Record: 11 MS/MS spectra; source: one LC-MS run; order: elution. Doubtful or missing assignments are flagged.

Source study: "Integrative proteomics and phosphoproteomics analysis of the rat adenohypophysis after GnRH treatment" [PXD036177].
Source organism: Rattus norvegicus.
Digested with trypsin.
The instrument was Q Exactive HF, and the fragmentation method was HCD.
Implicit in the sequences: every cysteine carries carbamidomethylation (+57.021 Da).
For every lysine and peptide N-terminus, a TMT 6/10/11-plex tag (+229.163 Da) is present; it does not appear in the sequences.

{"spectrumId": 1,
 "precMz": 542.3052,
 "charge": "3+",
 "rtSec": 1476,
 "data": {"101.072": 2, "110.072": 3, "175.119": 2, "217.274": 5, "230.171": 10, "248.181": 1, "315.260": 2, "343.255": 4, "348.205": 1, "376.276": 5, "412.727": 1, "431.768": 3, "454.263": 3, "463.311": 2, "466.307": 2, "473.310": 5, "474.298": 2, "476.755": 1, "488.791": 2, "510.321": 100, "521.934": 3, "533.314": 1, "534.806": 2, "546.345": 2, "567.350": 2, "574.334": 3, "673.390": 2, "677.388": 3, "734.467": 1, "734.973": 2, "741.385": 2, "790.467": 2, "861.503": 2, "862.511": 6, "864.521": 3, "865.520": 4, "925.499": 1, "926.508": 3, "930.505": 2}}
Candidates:
1. SHLQEQVAQLSR, 90%
Chemical formula: C66[13C]4H118N21[15N]O22 | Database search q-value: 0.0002 | Source protein: Ciliary rootlet coiled-coil, rootletin (Crocc, A0A8I5ZN13) | Organism: Rattus norvegicus
Fragment annotation:
imm(Q) 101.07
imm(H) 110.07
y1 175.12
tag ion 230.17
b4++ 348.21
b5++ 412.73
b2 454.26
b6++ 476.76
b3 567.35
y5 574.33
y6 673.39
b4-H2O 677.39
y8 930.51

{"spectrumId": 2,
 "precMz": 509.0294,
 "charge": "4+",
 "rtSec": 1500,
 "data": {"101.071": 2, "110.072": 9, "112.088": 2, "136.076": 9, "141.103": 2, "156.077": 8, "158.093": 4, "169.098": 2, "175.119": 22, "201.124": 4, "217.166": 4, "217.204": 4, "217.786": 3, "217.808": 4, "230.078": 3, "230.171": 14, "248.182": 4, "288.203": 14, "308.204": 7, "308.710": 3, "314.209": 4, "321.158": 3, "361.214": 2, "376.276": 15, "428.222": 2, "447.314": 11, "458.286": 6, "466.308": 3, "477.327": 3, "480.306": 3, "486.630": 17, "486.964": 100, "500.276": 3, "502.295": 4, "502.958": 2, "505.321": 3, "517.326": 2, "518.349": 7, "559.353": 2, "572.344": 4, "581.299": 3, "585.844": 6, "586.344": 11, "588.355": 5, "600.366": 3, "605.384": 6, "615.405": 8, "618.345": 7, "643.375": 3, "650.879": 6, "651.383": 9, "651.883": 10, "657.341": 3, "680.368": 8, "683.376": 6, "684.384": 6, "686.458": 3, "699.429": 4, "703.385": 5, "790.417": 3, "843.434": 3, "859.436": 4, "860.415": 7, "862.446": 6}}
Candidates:
1. VSTADSTQVDGGAPAAK, 90%
Chemical formula: C80[13C]8H147N21[15N]2O31 | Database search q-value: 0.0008 | Source protein: Band 4.1-like protein 1 (Epb41l1, Q9WTP0) | Organism: Rattus norvegicus
Fragment annotation:
imm(Q) 101.07
tag ion 230.17
y4++ 308.20
y1 376.28
y2 447.31
b3 517.33
y3 518.35
b4 588.36
y4 615.41
b5 703.39
b6 790.42

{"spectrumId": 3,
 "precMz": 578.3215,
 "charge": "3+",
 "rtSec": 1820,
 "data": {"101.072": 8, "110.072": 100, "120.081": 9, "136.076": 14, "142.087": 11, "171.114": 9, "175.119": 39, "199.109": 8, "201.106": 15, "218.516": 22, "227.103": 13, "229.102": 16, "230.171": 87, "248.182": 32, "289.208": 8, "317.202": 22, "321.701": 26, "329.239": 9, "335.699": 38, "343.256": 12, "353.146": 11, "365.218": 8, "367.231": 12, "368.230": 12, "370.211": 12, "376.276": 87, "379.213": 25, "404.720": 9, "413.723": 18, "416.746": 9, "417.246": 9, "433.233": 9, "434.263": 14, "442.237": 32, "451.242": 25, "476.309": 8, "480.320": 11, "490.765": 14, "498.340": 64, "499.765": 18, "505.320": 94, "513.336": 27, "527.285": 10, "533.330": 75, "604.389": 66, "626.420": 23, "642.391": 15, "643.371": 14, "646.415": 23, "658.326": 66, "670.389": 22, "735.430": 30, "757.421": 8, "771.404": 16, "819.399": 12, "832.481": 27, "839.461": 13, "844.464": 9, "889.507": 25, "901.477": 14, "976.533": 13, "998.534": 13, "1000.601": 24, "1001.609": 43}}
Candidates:
1. VFGHSSGPMVEK, 99%
Chemical formula: C72[13C]8H127N17[15N]2O21S | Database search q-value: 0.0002 | Source protein: FUN14 domain-containing protein 1 (Fundc1, Q5BJS4) | Organism: Rattus norvegicus
Fragment annotation:
imm(H) 110.07
imm(F) 120.08
int. PM-CO 201.11
int. PM 229.10
tag ion 230.17
b1 329.24
b4++ 335.70
b5-H2O++ 370.21
y1 376.28
b5++ 379.21
b6-H2O++ 413.72
y5++ 416.75
y5++ isotope 417.25
b7-H2O++ 442.24
b7++ 451.24
b2 476.31
b8-H2O++ 490.77
b8++ 499.77
y2 505.32
b3 533.33
y3 604.39
a4 642.39
b4 670.39
y4 735.43
b5 757.42
y5 832.48
b6 844.46
y6 889.51
b7 901.48
y7 976.53
b8 998.53

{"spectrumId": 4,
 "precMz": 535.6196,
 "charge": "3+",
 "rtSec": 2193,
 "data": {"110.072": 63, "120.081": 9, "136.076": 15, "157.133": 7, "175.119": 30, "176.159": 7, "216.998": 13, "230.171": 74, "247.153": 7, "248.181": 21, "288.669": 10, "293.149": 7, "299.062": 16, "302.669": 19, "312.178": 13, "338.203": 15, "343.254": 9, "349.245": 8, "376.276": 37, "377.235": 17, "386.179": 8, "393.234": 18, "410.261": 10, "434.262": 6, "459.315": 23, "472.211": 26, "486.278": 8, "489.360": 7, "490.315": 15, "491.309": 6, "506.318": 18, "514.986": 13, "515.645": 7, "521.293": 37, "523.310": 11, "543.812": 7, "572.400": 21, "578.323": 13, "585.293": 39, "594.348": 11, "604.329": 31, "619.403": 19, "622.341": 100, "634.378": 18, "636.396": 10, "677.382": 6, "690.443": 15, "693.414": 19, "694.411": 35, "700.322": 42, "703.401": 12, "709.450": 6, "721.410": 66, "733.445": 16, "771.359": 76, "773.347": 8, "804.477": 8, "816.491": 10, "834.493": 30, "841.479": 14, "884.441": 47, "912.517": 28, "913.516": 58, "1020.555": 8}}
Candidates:
1. YQTVIADICHR, 99%
Chemical formula: C67[13C]4H114N19[15N]O20S | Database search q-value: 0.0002
Fragment annotation:
imm(H) 110.07
imm(Y) 136.08
y1 175.12
tag ion 230.17
y4++ 293.15
y2 312.18
y6++ 386.18
b1 393.23
y3 472.21
b2 521.29
y4 585.29
a3 594.35
b3-H2O 604.33
b3 622.34
a4 693.41
y5 700.32
b4-H2O 703.40
b4 721.41
y6 771.36
b5 834.49
y7 884.44
b7 1020.56

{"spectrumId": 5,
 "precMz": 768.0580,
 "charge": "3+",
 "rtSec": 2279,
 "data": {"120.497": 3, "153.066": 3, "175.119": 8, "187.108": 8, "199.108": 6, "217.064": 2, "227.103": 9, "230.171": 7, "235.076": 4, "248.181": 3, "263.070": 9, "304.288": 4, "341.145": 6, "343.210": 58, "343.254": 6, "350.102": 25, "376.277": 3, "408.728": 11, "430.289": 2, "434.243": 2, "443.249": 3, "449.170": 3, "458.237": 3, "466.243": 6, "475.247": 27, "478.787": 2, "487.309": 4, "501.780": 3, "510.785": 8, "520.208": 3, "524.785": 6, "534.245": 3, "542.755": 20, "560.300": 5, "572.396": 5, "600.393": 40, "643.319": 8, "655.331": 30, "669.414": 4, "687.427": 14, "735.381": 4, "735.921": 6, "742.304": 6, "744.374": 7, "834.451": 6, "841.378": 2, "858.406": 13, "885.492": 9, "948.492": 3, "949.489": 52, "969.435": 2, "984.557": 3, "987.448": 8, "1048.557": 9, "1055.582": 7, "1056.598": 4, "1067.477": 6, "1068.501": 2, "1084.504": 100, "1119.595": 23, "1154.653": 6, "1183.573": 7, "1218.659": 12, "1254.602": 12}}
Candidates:
1. LSGISM[Oxidation]DVAVPENTGQDPAR, 99%
Chemical formula: C93[13C]4H161N26[15N]O35S | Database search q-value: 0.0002 | Source protein: Heparan sulfate proteoglycan 2 (Hspg2, F1LTJ5) | Organism: Rattus norvegicus
Fragment annotation:
y1 175.12
int. PE-CO 199.11
int. SM[Oxidation]-H2O 217.06
int. PE 227.10
tag ion 230.17
int. SM[Oxidation] 235.08
int. M[Oxidation]D 263.07
int. PEN 341.15
y3 343.21
b1 343.25
int. SM[Oxidation]D 350.10
b2 430.29
int. SM[Oxidation]DV 449.17
y4 458.24
b3 487.31
y10-NH3++ 534.25
y10++ 542.76
a4 572.40
b4 600.39
y6 643.32
b5-H2O 669.41
b5 687.43
y8-NH3 841.38
y8 858.41
b7-CH4SO 885.49
b7 949.49
y9-H2O 969.44
b8-CH4SO 984.56
y9 987.45
b8 1048.56
y10-NH3 1067.48
y10 1084.50
b9 1119.60
y11 1183.57
b10 1218.66
y12 1254.60

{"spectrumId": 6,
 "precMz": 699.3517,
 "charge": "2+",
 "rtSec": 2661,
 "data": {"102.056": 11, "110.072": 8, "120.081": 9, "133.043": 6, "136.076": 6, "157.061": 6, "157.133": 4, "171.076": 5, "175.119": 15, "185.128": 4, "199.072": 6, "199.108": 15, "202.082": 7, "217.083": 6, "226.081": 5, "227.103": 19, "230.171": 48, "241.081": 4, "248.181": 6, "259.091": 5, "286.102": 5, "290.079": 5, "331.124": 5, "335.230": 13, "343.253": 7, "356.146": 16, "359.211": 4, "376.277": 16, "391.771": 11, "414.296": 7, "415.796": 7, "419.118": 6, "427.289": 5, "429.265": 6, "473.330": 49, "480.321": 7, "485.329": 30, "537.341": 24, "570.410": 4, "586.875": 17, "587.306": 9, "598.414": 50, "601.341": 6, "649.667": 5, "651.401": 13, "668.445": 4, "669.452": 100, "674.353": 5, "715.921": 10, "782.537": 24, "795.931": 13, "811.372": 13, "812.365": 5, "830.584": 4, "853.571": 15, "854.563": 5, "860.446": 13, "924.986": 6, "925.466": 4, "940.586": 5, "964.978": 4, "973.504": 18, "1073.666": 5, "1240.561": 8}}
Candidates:
1. EIDSWFSER, 90%
Chemical formula: C60[13C]4H93N14[15N]O20 | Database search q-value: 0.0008 | Source protein: Zinc fingers and homeoboxes protein 2 (Zhx2, Q80VX4) | Organism: Rattus norvegicus
Fragment annotation:
imm(E) 102.06
imm(F) 120.08
y1 175.12
tag ion 230.17
b1 359.21
b4 674.35
y6 811.37
b5 860.45
Probably mixed in: LAALALASSENSSTPEECEEVNEKPK/5 at m/z 698.97, with y1 376.28, y2 473.33, b3 485.33, b4 598.41, b5 669.45, b6 782.54, y3 830.58, b7 853.57, y5 1073.67

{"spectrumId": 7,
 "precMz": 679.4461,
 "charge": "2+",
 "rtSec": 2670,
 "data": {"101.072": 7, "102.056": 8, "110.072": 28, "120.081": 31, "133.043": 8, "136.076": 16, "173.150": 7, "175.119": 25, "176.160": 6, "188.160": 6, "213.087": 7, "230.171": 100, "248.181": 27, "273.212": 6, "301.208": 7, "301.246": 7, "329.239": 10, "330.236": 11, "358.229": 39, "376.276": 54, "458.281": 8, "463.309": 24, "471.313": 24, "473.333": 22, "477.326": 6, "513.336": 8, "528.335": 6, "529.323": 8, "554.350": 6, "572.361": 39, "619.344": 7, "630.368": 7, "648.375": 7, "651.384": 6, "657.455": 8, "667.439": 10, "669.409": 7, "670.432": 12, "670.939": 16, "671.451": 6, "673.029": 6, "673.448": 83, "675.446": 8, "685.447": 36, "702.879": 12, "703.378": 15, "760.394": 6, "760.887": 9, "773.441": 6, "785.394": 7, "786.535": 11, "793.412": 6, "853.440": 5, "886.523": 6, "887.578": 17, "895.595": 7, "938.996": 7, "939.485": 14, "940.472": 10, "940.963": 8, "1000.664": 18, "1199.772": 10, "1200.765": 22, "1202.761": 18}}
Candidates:
1. QLTLPISK, 99%
Chemical formula: C57[13C]8H114N12[15N]2O16 | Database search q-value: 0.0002 | Source protein: Protein RFT1 homolog (Rft1, D4A6W4) | Organism: Rattus norvegicus
Fragment annotation:
imm(Q) 101.07
tag ion 230.17
a1 330.24
b1 358.23
y1 376.28
y2 463.31
b2 471.31
b3-H2O 554.35
b3 572.36
a4 657.46
b4-H2O 667.44
p-H2O++ 670.43
p-NH3++ 670.94
y4 673.45
b4 685.45
y5 786.54
y6 887.58
b6 895.60
y7 1000.66

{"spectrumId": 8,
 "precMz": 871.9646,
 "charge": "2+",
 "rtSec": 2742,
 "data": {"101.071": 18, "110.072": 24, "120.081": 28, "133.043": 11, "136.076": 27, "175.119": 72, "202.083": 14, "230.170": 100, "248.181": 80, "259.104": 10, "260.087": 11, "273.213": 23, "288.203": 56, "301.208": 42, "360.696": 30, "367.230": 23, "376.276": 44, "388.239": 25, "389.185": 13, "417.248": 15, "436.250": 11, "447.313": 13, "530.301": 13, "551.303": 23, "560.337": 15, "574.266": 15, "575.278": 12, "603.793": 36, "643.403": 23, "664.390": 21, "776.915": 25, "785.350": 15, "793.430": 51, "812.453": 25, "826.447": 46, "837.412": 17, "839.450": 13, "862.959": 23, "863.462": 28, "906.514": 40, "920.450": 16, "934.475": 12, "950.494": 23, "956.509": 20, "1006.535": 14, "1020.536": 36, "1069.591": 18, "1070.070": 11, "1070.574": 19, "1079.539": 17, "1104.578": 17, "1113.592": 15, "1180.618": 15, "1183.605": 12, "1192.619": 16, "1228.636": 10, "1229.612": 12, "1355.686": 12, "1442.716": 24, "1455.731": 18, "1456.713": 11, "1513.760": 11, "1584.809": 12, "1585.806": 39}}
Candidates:
1. ASYLEIYQEEIR, 99%
Chemical formula: C76[13C]4H124N17[15N]O25 | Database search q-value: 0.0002
Fragment annotation:
imm(Q) 101.07
imm(Y) 136.08
y1 175.12
tag ion 230.17
a1 273.21
y2 288.20
b1 301.21
b2 388.24
y3 417.25
b3 551.30
b4 664.39
b5 793.43
y6 837.41
p-H2O++ 862.96
p-H2O++ isotope 863.46
b6 906.51
y7 950.49
y8 1079.54
b8-NH3 1180.62
y9 1192.62
y10 1355.69
y11 1442.72
b10 1455.73

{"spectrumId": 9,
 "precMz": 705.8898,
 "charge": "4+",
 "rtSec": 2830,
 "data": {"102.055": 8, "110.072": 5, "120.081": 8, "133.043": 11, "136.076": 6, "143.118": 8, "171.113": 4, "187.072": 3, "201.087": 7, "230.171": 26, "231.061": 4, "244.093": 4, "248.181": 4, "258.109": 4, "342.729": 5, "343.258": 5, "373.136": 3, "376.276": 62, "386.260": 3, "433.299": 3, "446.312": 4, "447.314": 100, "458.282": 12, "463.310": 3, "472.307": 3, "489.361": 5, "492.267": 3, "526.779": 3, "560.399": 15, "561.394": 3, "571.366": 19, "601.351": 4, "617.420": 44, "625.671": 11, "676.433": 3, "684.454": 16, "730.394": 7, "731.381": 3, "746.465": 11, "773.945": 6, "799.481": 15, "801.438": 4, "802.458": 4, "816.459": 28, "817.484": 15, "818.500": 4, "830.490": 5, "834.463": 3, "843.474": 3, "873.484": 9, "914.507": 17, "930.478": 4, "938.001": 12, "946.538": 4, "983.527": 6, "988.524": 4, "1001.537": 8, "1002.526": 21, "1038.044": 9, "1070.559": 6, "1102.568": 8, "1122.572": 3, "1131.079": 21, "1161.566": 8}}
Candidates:
1. IDLLDDSCIKNEEAEGLAK, 99%
Chemical formula: C113[13C]12H209N26[15N]3O41S | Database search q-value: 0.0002 | Source protein: Ras-related protein Rab-23 (Rab23, D3ZRM5) | Organism: Rattus norvegicus
Fragment annotation:
imm(E) 102.06
imm(C(cam)) 133.04
int. GL-CO 143.12
int. GL 171.11
int. EG 187.07
int. EA 201.09
tag ion 230.17
int. DD 231.06
int. NE 244.09
int. AEG 258.11
b1 343.26
int. NEE 373.14
y1 376.28
y2 447.31
b2 458.28
int. KN 472.31
y3 560.40
b3 571.37
int. KNE 601.35
y4 617.42
b4 684.45
int. KNEE 730.39
y5 746.47
y10++ 773.95
b5 799.48
b10++ 816.46
y11++ 830.49
b11++ 873.48
b6 914.51
b12++ 938.00
y7 946.54
b7-H2O 983.53
b7 1001.54
b13++ 1002.53
b14++ 1038.04
b15++ 1102.57
b16-NH3++ 1122.57
b16++ 1131.08
b8 1161.57

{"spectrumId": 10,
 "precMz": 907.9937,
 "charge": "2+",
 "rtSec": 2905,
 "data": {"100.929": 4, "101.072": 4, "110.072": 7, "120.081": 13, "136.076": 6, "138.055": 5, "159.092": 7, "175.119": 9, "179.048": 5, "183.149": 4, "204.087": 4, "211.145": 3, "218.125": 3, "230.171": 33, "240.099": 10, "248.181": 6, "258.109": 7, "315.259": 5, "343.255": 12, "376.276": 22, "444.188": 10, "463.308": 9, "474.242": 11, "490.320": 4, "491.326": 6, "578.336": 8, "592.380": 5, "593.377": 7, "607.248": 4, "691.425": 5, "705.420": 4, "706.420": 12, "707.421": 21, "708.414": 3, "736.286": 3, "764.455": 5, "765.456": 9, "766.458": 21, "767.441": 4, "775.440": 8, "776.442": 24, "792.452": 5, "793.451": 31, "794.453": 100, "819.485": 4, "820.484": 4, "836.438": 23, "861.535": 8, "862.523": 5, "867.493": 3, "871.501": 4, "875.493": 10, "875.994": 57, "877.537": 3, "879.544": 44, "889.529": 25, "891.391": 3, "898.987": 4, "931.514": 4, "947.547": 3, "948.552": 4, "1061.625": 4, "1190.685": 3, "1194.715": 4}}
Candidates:
1. EDM[Oxidation]PIINSFFK, 60%
2. another sequence or form, 40%
Fragment annotation:
imm(F) 120.08
tag ion 230.17
y1 376.28
b2 474.24
y5 871.50
p-CH4SO++ 875.99
p-H2O++ 898.99
y8 1194.72

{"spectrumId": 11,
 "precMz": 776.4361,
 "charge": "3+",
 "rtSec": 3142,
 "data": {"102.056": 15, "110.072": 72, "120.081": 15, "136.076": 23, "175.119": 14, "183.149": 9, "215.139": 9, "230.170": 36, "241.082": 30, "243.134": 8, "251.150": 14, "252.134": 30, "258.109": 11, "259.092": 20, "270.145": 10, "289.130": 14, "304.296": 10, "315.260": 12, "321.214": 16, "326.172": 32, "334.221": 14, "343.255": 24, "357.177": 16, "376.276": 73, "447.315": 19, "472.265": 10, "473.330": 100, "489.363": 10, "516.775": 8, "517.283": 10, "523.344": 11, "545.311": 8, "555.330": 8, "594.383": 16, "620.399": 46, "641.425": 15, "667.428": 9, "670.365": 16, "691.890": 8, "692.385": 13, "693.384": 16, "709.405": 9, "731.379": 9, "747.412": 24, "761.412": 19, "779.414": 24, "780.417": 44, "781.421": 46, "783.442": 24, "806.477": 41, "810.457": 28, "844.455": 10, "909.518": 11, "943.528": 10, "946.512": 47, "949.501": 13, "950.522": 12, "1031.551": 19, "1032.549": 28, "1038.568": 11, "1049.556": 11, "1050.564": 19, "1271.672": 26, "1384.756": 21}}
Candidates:
1. LPDDIYPIDLHWFPK, 99%
Chemical formula: C108[13C]8H169N21[15N]2O27 | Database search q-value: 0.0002 | Source protein: Intraflagellar transport protein 80 homolog (Ift80, Q66HB3) | Organism: Rattus norvegicus
Fragment annotation:
imm(H) 110.07
imm(F) 120.08
imm(Y) 136.08
tag ion 230.17
int. LH 251.15
a1 315.26
int. PID 326.17
b1 343.26
y1 376.28
y5++ 472.27
y2 473.33
b3 555.33
y3 620.40
b4 670.37
b11++ 761.41
b5 783.44
y4 806.48
y5 943.53
b6 946.51
b9 1271.67
b10 1384.76